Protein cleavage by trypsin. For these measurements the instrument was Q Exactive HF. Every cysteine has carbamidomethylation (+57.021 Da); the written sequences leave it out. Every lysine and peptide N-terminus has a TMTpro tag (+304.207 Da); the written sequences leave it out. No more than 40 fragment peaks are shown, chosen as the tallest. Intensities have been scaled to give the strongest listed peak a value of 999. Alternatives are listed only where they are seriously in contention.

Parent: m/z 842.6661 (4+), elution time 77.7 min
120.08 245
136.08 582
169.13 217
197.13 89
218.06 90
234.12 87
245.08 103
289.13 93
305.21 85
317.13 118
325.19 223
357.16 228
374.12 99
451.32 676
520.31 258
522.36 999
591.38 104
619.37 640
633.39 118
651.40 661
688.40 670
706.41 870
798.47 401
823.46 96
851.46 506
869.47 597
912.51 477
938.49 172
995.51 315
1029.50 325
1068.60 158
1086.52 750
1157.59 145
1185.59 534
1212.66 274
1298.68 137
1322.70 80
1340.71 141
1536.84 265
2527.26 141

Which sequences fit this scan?
TNVSYCGVLDEECPVQGSGVNFEAK
Assignment confidence: secure, 99%

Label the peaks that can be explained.
m/z 120.08: immonium F
m/z 136.08: immonium Y
m/z 169.13: int PV-CO
m/z 197.13: int PV
m/z 218.06: int CG
m/z 245.08: int DE
m/z 305.21: whole tag
m/z 317.13: int CGV
m/z 325.19: int PVQ
m/z 357.16: int CPV
m/z 374.12: int DEE
m/z 451.32: y1
m/z 520.31: b2
m/z 522.36: y2
m/z 591.38: a3
m/z 619.37: b3
m/z 633.39: y3-H2O
m/z 651.40: y3
m/z 688.40: b4-H2O
m/z 706.41: b4
m/z 798.47: y4
m/z 851.46: b5-H2O
m/z 869.47: b5
m/z 912.51: y5
m/z 1029.50: b6
m/z 1068.60: y7
m/z 1086.52: b7
m/z 1157.59: a8
m/z 1185.59: b8
m/z 1212.66: y9
m/z 1298.68: b9
m/z 1322.70: y10-H2O
m/z 1340.71: y10
m/z 1536.84: y12

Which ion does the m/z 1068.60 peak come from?
m/z 1068.60 is labelled y7, which refers to the last 7 residues (GVNFEAK), charge 1+.

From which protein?
Voltage-dependent L-type calcium channel subunit beta-3 (Cacnb3, P54287), residues 66 to 90.

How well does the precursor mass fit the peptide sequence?
The error is -0.1 ppm relative to the theoretical m/z of 842.6662.